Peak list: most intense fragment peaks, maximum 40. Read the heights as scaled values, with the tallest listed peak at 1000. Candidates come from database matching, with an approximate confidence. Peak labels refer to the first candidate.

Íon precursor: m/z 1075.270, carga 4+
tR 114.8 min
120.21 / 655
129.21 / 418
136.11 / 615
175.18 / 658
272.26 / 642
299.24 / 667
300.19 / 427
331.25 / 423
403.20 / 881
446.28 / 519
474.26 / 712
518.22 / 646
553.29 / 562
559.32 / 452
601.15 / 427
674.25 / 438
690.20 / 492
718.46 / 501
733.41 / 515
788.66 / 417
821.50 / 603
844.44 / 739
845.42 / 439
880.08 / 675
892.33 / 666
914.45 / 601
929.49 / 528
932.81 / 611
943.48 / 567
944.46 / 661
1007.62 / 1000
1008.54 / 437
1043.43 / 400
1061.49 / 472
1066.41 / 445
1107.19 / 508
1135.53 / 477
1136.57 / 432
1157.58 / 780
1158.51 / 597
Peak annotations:
* 331.25 = y(3)
* 446.28 = y(4)
* 559.32 = y(5)
* 674.25 = y(6)
* 821.50 = y(7)
* 892.33 = y(8)
* 1007.62 = y(9)
* 1135.53 = y(10)
* 1107.19 = y(21)^2+
* 718.46 = b(6)
* 914.45 = b(8)
* 1061.49 = b(9)
* 880.08 = b(15)^2+
* 129.21 = y(1)-H2O
* 120.21 = imm F
* 1008.54 = y(9) iso1
* 1136.57 = y(10) iso1
Proposed peptides:
1. DFDAIRPVFFSTSQFGQAAPTFGDTSTGTLQDAFDLDALK (prob. 0.90)
Modifications: none; Chemical formula: C194H285N47O64; Matched intensity: 41%; Backbone bonds with an ion: 13 of 39; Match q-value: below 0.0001; Order not fixed by the main ion series: D1-R6, P7-V8, F10-F15, G16-A19, P20-L30, A38-K40

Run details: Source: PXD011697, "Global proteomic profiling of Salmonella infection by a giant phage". The origin of the sample is Salmonella phage SPN3US. Sample details: material: cells; medium: M9CA medium with glucose. The sample was digested using trypsin. Acquisition was done on Orbitrap Fusion Lumos. Expect fragment mass errors of up to 0.5 m/z.